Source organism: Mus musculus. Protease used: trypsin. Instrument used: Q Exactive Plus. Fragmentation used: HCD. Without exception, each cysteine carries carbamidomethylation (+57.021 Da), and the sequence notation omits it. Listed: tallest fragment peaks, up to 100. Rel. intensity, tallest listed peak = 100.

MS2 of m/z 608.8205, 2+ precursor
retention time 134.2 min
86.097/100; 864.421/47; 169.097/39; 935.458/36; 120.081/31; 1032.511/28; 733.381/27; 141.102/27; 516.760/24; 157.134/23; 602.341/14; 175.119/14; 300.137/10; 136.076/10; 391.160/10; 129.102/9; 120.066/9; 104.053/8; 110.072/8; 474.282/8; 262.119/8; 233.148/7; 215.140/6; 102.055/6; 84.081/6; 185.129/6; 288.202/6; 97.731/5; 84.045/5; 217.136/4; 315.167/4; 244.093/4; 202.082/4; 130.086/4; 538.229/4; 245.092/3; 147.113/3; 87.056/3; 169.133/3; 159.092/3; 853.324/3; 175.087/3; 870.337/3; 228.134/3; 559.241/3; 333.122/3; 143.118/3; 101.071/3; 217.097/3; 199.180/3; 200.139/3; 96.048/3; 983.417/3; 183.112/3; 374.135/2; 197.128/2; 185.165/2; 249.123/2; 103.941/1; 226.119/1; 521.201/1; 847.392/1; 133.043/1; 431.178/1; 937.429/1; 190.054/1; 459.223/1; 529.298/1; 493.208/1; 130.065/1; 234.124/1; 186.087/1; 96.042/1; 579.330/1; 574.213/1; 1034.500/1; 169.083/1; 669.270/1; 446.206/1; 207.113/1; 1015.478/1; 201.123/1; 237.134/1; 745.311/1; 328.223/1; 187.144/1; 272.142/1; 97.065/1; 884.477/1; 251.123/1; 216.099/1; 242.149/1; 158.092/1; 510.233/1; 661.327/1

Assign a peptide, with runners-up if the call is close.
1. ALPAMMQWIR | high, 99%

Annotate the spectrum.
m/z 86.097: imm L/I
m/z 864.421: y6
m/z 169.097: internal PA
m/z 935.458: y7
m/z 1032.511: y8
m/z 733.381: y5
m/z 141.102: internal PA-CO
m/z 516.760: y8²⁺
m/z 157.134: a2
m/z 602.341: y4
m/z 175.119: y1
m/z 300.137: internal PAM
m/z 104.053: imm M
m/z 474.282: y3
m/z 185.129: b2
m/z 288.202: y2
m/z 84.045: imm Q-NH3
m/z 159.092: imm W
m/z 101.071: imm Q
m/z 847.392: y6-NH3
m/z 431.178: internal PAMM
m/z 1015.478: y8-NH3
m/z 745.311: internal PAMMQW
m/z 158.092: y1-NH3

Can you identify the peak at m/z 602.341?
The signal at m/z 602.341 corresponds to y4, namely the last 4 residues (QWIR), charge 1+.

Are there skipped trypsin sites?
None present.

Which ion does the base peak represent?
m/z 86.097 is due to imm L/I, that is, the immonium ion of leucine or isoleucine.